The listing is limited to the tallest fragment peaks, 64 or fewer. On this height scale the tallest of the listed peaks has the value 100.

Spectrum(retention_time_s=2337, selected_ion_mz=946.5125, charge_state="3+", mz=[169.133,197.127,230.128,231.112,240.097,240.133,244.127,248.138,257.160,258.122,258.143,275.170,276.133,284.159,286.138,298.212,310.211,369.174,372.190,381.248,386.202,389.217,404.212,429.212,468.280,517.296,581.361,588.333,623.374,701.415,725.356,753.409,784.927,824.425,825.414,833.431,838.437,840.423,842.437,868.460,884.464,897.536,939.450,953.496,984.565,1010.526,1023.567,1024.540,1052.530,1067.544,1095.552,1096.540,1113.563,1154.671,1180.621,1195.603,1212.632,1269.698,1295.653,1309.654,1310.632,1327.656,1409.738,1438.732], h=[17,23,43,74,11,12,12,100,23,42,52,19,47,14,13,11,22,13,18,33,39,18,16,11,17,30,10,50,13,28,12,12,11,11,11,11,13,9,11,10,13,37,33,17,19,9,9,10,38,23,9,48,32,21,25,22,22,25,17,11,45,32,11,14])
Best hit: QFLGGLERPDVDKIDGLSPVIAIEQK - 0.99
Modifications: none; Molecular formula: C127H209N33O40; Theoretical neutral mass: 2836.5335 Da; Mass error: -6.3 ppm; Bond coverage: 14 of 25; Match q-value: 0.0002; Source protein: UvrABC system protein A (Fjoh_4509, A5FBB4); Organism: Flavobacterium johnsoniae; Precursor neutral mass: 2836.516 Da; Stretches of unproven order: Q1-F2, G4-D10, K13-I14, G16-L17, P19-V20, Q25-K26
Fragment annotation: {"275.170": "y2", "404.212": "y3", "517.296": "y4", "588.333": "y5", "701.415": "y6", "897.536": "y8", "984.565": "y9", "1154.671": "y11", "1269.698": "y12", "276.133": "b2", "389.217": "b3", "1113.563": "b10", "1212.632": "b11", "1327.656": "b12", "784.927": "b14^2", "842.437": "b15^2", "257.160": "y2-18", "258.143": "y2-17", "386.202": "y3-18", "258.122": "b2-18", "372.190": "b3-17", "429.212": "b4-17", "884.464": "b8-17", "1095.552": "b10-18", "1096.540": "b10-17", "1195.603": "b11-17", "1309.654": "b12-18", "1310.632": "b12-17", "1438.732": "b13-17", "833.431": "b15-18^2", "1010.526": "b19-18^2", "248.138": "a2", "169.133": "internal PV-28", "197.127": "internal PV", "244.127": "internal DK", "284.159": "internal SPV", "286.138": "internal IDG", "298.212": "internal IAI", "310.211": "internal PVI", "381.248": "internal PVIA", "623.374": "internal PVIAIE"}

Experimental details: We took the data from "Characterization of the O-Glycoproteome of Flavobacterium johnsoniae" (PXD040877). The analysed material came from Flavobacterium johnsoniae UW101. Experimental condition: strain: UW101; material: soluble fraction; extract: SDS-PAGE gel bands, trypsin digest. Proteins were subjected to digestion with trypsin. The peptides were measured on Orbitrap Fusion Lumos.